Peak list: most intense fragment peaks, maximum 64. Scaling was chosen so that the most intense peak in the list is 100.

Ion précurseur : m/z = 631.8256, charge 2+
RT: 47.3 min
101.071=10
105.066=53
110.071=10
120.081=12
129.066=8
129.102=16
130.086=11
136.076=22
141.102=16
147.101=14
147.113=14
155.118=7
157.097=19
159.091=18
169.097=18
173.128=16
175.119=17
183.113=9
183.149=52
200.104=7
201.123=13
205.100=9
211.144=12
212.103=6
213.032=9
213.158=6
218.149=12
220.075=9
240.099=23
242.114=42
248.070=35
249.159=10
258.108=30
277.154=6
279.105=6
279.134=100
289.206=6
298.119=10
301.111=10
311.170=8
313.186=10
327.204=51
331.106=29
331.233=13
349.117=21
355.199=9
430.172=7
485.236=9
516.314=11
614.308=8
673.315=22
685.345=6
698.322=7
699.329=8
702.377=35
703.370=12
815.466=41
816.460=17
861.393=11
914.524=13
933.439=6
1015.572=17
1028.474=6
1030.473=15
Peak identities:
147.11 → y1+
218.15 → y2+
331.23 → y3+
516.31 → y5+
702.38 → y7+
815.47 → y8+
914.52 → y9+
1015.57 → y10+
248.07 → b2+
349.12 → b3+
129.10 → y1-H2O+
130.09 → y1-NH3+
201.12 → y2-NH3+
685.35 → y7-NH3+
331.11 → b3-H2O+
430.17 → b4-H2O+
1028.47 → b10-NH3+
220.08 → a2+
301.11 → int(ADN)
Candidate: SC(+57.02)TVLADNALAK
Est. probability: 0.99
Alternatives: none
Calculated mass: 1261.6336 Da
Error: +2.4 ppm
Share of listed intensity explained: 29%
Bonds covered: 8 of 11
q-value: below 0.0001
Protein: adenylate kinase (CHLRE_12g519950v5, A0A2K3D425)
Species: Chlamydomonas reinhardtii
Observed mass: 1261.637 Da
Order not fixed by the main ion series: S1-C2, A6-D7, N8-A9

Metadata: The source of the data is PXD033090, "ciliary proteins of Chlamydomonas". Sample organism: Chlamydomonas reinhardtii. Sample details: strain: 21gr (CC-1690, mt+); genotype: wild type; material: cilia. The enzyme used for digestion was trypsin. Data were collected with HCD fragmentation on Q Exactive HF.